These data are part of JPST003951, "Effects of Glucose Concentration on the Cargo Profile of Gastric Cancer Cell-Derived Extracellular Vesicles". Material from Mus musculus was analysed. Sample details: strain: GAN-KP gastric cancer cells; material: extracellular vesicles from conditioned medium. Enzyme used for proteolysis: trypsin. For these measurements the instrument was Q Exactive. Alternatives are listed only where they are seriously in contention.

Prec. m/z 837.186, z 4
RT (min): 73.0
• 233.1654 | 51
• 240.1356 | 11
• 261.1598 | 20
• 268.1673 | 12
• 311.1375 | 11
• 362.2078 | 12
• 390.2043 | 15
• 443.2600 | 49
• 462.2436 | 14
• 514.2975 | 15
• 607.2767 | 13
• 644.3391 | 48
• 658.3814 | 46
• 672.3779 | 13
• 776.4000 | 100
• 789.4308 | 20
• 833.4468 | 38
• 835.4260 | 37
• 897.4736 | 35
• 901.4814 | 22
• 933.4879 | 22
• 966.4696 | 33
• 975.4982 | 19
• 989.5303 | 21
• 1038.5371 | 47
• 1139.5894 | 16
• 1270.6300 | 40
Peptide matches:
1. LFTLAESLGGYESLAELPAIMTHASVPEKDR (0.90)
Modifications: none
Bonds covered: 10 of 30
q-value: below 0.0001
Source protein: Cystathionine gamma-lyase (Cth, Q8VCN5)
Position in protein: 333-363
Organism: Mus musculus
Neutral mass: 3344.715 Da
Residues whose order the peaks leave open: L1-F2, L4-G10, Y11-A15, E16-L17, P18-I20, A24-V26, P27-R31
Peak labels: 233.1654 is a2, 261.1598 is b2, 362.2078 is b3, 644.3391 is y5, 776.4000 is y14(2+), 897.4736 is y16(2+), 901.4814 is y8, 989.5303 is b10, 1038.5371 is y9, 1139.5894 is y10, 1270.6300 is y11